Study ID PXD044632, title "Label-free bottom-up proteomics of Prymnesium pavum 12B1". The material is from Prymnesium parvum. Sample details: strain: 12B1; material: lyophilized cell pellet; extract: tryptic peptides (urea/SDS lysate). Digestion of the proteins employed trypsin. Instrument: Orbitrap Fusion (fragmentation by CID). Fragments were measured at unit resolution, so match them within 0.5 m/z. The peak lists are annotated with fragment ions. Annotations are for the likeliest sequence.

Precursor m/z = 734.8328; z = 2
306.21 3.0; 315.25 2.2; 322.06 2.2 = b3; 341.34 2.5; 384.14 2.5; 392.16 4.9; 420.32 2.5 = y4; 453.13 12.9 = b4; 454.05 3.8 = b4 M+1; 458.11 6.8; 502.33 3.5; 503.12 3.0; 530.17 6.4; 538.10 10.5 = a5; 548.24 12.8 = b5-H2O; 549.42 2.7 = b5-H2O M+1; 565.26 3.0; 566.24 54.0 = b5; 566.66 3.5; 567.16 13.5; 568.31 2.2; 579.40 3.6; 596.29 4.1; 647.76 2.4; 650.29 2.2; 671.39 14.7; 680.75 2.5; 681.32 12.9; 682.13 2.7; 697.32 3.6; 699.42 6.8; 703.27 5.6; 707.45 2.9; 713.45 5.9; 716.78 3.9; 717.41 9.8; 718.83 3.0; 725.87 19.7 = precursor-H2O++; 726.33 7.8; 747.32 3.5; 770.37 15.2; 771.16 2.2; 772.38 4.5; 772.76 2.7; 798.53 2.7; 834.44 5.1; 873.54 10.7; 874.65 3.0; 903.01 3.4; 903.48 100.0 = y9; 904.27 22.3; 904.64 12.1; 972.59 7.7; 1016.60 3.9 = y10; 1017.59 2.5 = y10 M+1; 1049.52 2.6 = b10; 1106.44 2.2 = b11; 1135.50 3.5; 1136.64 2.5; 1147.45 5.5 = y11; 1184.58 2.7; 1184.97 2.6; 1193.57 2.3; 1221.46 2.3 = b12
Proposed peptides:
  SSM(+15.99)MIPSDALGDTK - 90%
  SSMM(+15.99)IPSDALGDTK - 10%
Too few site-determining ions to place the modification firmly.
Calculated mass: 1467.6585 Da
Precursor mass error: -5.1 ppm
Cleavages seen: 6 of 13
Residues the ladder does not order: S1-M3, P6-L10, T13-K14